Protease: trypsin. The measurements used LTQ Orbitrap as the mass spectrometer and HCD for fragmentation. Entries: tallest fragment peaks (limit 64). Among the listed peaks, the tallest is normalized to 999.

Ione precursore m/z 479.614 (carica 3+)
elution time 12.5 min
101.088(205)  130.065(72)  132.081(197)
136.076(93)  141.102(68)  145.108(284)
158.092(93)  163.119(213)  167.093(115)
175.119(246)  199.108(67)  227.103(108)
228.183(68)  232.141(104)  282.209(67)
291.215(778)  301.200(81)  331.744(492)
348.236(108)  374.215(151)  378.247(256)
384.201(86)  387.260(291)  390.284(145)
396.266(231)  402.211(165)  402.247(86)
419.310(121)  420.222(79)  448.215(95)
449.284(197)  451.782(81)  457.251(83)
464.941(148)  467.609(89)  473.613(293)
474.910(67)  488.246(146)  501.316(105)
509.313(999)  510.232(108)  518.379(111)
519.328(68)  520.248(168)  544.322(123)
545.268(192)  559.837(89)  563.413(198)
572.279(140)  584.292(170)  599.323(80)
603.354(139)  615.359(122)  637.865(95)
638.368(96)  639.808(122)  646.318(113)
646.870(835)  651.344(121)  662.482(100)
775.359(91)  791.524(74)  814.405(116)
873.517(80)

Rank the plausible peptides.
{"(+144.10)-SSTPEEVK(+144.10)K(+144.10)": "almost certain, 99%"}

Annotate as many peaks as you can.
509.31: y6++, 291.22: y1, 331.74: y3++, 473.61: p-H2O+++, 387.26: y4-H2O++, 145.11: cleaved tag, 396.27: y4++, 563.41: y2, 402.21: b3-H2O, 603.35: y8++, 646.32: b5, 227.10: internal PE, 501.32: internal EVK(+144.10), 232.14: b1, 662.48: y3, 775.36: b6, 559.84: y7++, 451.78: y5-H2O++, 420.22: b3, 791.52: y4, 199.11: internal TP, 282.21: y2++